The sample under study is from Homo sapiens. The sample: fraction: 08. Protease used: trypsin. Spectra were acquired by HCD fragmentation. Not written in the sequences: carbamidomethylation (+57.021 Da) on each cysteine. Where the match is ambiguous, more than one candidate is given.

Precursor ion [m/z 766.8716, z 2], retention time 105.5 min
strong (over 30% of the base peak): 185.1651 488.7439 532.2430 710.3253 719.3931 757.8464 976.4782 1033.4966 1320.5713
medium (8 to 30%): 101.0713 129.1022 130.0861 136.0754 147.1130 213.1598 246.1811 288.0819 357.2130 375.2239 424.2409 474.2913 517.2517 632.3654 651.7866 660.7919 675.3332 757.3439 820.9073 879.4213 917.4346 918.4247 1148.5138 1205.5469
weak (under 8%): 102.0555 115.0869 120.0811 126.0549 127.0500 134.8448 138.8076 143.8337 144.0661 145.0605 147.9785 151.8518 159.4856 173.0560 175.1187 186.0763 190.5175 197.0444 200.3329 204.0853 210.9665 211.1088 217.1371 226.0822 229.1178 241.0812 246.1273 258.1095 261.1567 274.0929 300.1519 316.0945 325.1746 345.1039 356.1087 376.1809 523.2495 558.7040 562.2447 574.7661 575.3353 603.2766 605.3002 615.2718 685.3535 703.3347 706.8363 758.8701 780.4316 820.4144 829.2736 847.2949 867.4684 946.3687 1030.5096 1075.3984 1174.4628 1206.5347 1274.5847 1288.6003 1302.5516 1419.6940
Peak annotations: 147.1130 [y1 +K]; 246.1811 [y2 +V]; 375.2239 [y3 +E]; 474.2913 [y4 +V]; 575.3353 [y5 +T]; 632.3654 [y6 +G]; 719.3931 [y7 +S]; 879.4213 [y8 +C]; 976.4782 [y9 +P]; 488.7439 [y9(2+)]; 1033.4966 [y10 +G]; 517.2517 [y10(2+)]; 1148.5138 [y11 +D]; 574.7661 [y11(2+)]; 1205.5469 [y12 +G]; 603.2766 [y12(2+)]; 1320.5713 [y13 +N(deam)]; 660.7919 [y13(2+)]; 710.3253 [y14(2+) +V]; 213.1598 [b2 +LV]; 129.1022 [y1-H2O]; 130.0861 [y1-NH3]; 357.2130 [y3-H2O]; 1302.5516 [y13-H2O]; 651.7866 [y13-H2O(2+)]; 185.1651 [a2]; 127.0500 [internal SG-H2O]; 145.0605 [internal SG]; 173.0560 [internal N(deam)G]; 211.1088 [internal VE-H2O]; 229.1178 [internal VE]; 288.0819 [internal N(deam)GD]; 345.1039 [internal N(deam)GDG]; 102.0555 [imm. E]
Peptide candidates:
1) LVN(deam)GDGPCSGTVEVK (very high, 99%)
Formula: C63H105N17O25S | Mass error: +6.4 ppm | Explained intensity: 65% | Protein: Scavenger receptor cysteine-rich type 1 protein M160 (CD163L1, Q9NR16) | Residues: 50-64 | Observed mass: 1531.729 Da | Stretches of unproven order: none
Likely co-fragmented peptide: QDEEINQIEEER, 2+, precursor 766.35. Ions: 175.1187 [y1]; 562.2447 [y4]; 675.3332 [y5]; 917.4346 [y7]; 1030.5096 [y8]; 1288.6003 [y10]